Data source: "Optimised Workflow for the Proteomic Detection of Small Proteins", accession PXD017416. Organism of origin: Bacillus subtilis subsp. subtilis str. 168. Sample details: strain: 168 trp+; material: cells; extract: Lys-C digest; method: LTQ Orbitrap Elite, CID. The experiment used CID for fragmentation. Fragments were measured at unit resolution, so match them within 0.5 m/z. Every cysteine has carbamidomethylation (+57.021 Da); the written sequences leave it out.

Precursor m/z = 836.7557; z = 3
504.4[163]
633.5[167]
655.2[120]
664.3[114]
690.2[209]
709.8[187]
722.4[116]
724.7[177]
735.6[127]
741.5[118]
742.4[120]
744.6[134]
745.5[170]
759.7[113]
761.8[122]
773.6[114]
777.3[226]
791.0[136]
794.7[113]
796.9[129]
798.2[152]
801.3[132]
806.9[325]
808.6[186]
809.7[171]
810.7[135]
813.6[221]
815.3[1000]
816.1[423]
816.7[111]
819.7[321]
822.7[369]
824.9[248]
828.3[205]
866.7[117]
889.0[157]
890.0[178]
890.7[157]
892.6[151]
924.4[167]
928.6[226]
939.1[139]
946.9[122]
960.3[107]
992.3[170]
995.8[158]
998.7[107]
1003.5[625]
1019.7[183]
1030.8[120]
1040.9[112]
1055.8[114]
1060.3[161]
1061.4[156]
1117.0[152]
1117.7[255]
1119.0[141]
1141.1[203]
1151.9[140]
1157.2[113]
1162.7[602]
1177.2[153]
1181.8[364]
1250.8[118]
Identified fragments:
1003.5  b19++
1181.8  b22++
777.3  y7+
828.3  b8+
1141.1  y21++
709.8  b13++
745.5  b14++
1060.3  b20++
1117.0  b21++
866.7  b16++
Sequence: NLDGDVITRASYIAELDASDIEK
How sure: almost certain, 98%
Alternative assignments: none close
Mods: none
Molecular formula: C107H174N28O41
Error: +2.4 ppm
Intensity explained: 19%
Cleavages seen: 9 of 22
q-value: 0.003
From protein: Glutamine--fructose-6-phosphate aminotransferase [isomerizing] (glmS, P0CI73)
Taxon: Bacillus subtilis
Order not fixed by the main ion series: N1-L2, D3-T8, R9-I13, E15-L16, D17-S19